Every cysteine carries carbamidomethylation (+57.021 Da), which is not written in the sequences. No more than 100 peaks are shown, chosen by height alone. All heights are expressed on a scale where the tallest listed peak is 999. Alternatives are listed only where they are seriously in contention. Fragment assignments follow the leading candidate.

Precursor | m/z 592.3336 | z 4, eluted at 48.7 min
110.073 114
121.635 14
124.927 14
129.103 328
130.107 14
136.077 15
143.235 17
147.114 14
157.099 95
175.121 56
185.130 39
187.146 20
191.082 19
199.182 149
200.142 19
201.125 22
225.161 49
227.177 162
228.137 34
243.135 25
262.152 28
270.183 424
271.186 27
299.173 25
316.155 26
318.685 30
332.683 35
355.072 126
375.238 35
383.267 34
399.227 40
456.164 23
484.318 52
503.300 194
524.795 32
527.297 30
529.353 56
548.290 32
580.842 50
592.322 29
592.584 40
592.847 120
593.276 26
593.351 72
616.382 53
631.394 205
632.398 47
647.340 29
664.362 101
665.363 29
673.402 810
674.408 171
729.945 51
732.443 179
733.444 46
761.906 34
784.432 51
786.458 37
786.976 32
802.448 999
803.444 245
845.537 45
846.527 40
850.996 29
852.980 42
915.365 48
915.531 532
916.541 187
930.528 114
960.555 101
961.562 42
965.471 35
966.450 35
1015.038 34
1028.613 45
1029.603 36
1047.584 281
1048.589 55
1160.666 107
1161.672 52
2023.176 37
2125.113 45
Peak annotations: 175.121 -> y1 +R, 262.152 -> y2 +S, 375.238 -> y3 +I, 503.300 -> y4 +Q, 631.394 -> y5 +K, 732.443 -> y6 +T, 845.537 -> y7 +L, 960.555 -> y8 +D, 1047.584 -> y9 +S, 1160.666 -> y10 +L, 580.842 -> y10^2, 786.458 -> y14^2, 527.297 -> b6, 664.362 -> b7 +H, 332.683 -> b7^2, 647.340 -> b7-NH3, 228.137 -> internal-GGL, 299.173 -> internal-NIA, 316.155 -> internal-LSD, 110.073 -> imm. H, 632.398 -> y5 13C, 665.363 -> b7 13C, 733.444 -> y6 13C, 961.562 -> y8 13C, 1048.589 -> y9 13C, 1161.672 -> y10 13C
Putative peptide: KNGGLGHMNIALLSDLTKQISR
Assignment confidence: 99%
Molecular formula: C101H176N32O31S
Share of listed intensity explained: 25%
Bonds covered: 13 of 21
Observed mass: 2365.305 Da
Order not shown by the fragments: K1-G6, N9-L12

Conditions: The sample is from Homo sapiens. The peptides result from digestion with trypsin. How were the ions fragmented? By HCD.